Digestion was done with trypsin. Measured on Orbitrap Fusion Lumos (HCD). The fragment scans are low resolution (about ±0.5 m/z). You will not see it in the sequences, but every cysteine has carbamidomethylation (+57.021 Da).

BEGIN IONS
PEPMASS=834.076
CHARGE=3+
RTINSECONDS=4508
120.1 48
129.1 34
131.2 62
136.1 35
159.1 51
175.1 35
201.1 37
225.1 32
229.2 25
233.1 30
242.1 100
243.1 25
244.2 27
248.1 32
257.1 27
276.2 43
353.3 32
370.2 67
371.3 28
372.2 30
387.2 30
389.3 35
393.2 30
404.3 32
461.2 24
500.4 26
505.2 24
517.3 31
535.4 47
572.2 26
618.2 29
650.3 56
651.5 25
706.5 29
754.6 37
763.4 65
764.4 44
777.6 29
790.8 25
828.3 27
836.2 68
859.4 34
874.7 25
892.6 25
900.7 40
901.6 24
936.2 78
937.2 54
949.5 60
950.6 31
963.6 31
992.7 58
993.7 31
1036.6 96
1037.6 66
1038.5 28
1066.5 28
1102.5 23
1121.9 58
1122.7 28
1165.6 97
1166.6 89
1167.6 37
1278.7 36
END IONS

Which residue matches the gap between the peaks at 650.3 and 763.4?
Peak-to-peak difference 113.1; matches leucine or isoleucine (L/I), residue mass 113.1.

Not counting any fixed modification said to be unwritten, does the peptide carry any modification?
No, none to report.

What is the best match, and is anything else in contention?
LQQFIAEYNDIESWLDMTKR, 0.99

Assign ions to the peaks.
120.1 → immonium F
136.1 → immonium Y
159.1 → immonium W
175.1 → y1
225.1 → b2-17
242.1 → b2
370.2 → b3
387.2 → y3-17
404.3 → y3
500.4 → b4-17
517.3 → b4
535.4 → y4
650.3 → y5
651.5 → y5+i
754.6 → y12(2+)
763.4 → y6
828.3 → prec-18(3+)
836.2 → y13(2+)
900.7 → y14(2+)
936.2 → y15(2+)
949.5 → y7
950.6 → y7+i
992.7 → y16(2+)
1036.6 → y8
1037.6 → y8+i
1066.5 → y17(2+)
1165.6 → y9
1166.6 → y9+i
1278.7 → y10

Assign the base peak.
m/z 242.1 represents b2, namely the first 2 residues (LQ), charge 1+.

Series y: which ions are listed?
y1, y3, y4, y5, y6, y7, y8, y9, y10, y12, y13, y14, y15, y16 and y17.